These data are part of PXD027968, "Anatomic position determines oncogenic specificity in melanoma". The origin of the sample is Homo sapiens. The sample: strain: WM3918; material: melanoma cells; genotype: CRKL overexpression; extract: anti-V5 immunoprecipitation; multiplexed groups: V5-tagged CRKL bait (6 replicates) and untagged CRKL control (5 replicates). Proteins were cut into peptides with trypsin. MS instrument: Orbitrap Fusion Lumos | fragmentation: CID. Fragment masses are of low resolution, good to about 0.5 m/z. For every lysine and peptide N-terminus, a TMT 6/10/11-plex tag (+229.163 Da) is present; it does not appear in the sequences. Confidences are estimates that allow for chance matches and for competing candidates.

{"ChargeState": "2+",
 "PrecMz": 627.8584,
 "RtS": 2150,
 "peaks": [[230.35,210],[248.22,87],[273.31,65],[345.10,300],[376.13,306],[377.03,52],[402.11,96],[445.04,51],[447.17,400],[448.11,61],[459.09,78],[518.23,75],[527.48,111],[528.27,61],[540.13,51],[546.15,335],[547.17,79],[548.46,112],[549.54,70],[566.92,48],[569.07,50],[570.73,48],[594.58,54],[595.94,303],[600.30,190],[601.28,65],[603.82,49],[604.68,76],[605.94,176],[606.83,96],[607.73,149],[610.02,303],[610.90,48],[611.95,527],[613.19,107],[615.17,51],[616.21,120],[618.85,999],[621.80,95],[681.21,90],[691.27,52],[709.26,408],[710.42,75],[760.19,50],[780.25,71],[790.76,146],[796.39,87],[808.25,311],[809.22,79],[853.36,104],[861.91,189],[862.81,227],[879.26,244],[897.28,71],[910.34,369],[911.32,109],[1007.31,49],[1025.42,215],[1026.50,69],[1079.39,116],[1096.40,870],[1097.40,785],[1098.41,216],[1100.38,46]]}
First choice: DGGSYVAK, almost certain, 99%
Modifications: only the fixed ones
Formula: C50[13C]8H93N11[15N]2O17
Matched intensity: 42%
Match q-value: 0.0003
Taxon: Homo sapiens
Ion assignments: b1 345.10, y1 376.13, y1+i 377.03, b2 402.11, y2 447.17, y2+i 448.11, b3 459.09, a4 518.23, b4 or y3 546.15, parent-18^2 618.85, a5 681.21, y4 709.26, y4+i 710.42, a6 780.25, y5 796.39, b6 808.25, b6+i 809.22, y6 853.36, b7 879.26, y7 910.34, y7+i 911.32